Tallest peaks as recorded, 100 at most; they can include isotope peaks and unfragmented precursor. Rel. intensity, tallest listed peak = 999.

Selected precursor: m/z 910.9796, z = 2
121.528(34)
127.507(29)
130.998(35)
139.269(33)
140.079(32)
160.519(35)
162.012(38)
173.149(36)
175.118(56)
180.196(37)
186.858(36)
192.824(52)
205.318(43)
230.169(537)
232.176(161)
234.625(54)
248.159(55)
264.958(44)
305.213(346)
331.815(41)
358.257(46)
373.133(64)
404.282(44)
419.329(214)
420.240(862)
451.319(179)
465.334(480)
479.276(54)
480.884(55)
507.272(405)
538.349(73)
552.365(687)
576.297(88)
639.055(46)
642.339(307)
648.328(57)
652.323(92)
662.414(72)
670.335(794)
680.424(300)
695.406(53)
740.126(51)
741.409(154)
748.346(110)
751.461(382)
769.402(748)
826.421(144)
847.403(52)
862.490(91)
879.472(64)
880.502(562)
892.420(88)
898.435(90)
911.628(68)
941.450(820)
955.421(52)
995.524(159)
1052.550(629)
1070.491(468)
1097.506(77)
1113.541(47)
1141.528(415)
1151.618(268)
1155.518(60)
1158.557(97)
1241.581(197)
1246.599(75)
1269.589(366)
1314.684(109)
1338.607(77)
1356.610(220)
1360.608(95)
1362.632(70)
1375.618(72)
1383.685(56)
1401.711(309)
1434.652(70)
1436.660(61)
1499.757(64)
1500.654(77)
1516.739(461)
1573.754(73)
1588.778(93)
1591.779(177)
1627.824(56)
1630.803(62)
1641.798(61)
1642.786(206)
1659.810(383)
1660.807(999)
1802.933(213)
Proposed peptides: no confident match
Measured neutral mass: 1819.945 Da

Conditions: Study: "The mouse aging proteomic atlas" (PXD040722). Organism of origin: Mus musculus. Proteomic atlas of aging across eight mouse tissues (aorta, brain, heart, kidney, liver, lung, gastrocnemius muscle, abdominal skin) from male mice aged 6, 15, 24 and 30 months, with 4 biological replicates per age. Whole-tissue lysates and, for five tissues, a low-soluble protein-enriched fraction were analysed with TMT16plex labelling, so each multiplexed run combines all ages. The sample: strain: C57BL/6J; genotype: wild type; mixed in run: ages 6, 15, 24 and 30 months. Protein cleavage by trypsin. The instrument used was Orbitrap Fusion Lumos.